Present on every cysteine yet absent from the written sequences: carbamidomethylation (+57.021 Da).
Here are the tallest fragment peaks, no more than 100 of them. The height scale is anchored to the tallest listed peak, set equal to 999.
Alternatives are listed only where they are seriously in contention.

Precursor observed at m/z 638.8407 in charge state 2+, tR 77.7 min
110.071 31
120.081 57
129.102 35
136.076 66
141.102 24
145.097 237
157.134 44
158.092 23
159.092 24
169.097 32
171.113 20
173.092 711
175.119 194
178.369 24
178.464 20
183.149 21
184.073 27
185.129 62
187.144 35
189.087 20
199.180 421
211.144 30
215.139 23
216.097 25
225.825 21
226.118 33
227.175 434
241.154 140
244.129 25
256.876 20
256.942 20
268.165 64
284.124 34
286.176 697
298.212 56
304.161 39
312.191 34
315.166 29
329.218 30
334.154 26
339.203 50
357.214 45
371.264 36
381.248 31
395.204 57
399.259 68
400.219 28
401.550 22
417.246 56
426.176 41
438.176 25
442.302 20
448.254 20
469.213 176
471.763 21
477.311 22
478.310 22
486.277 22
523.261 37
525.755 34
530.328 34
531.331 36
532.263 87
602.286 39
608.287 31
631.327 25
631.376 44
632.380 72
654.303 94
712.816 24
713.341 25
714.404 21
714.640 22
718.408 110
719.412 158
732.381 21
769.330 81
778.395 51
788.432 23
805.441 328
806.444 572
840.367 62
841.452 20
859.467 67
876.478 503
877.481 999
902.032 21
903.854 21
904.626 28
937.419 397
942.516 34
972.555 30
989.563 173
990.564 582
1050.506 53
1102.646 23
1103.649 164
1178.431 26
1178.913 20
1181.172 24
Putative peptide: LIIPADMGYGAR, very strong
PTMs: none
Theoretical neutral mass: 1275.6645 Da
Mass error: +1.8 ppm
Matched intensity: 21%
From protein: peptidylprolyl isomerase (A0A0F7SN15)
Position in protein: 116-127
Taxon: Phaffia rhodozyma
Order not shown by the fragments: G8-A11
Ions assigned:
- b2, 227.175
- a2, 199.180
- y9, 937.419
- y1, 175.119
- y9++, 469.213
- y6, 654.303
- y7, 769.330
- Imm-Y, 136.076
- y8, 840.367
- y10, 1050.506
- y5, 523.261
- y10++, 525.755
- internal PAD, 284.124
- y1-NH3, 158.092
Likely also present: TALLASSTLLER/2 at m/z 637.87, with b2 173.092, b3 286.176, y2 304.161, b4 399.259, y3 417.246, y4 530.328, y5 631.376, y6 718.408, y7 805.441, y8 876.478, y9 989.563, y10 1102.646

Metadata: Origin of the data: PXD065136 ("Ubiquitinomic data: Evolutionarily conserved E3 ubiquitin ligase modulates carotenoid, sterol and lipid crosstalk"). Sample species: Phaffia rhodozyma. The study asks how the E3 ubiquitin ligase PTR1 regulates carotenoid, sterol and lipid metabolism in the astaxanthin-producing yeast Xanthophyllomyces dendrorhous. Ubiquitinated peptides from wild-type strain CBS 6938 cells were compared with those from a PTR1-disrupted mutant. Sample details: strain: CBS 6938; material: cells; time: 12 h culture; extract: K-ε-GG ubiquitin remnant peptide enrichment. The protease here was trypsin. MS instrument: Q Exactive HF-X | fragmentation: HCD.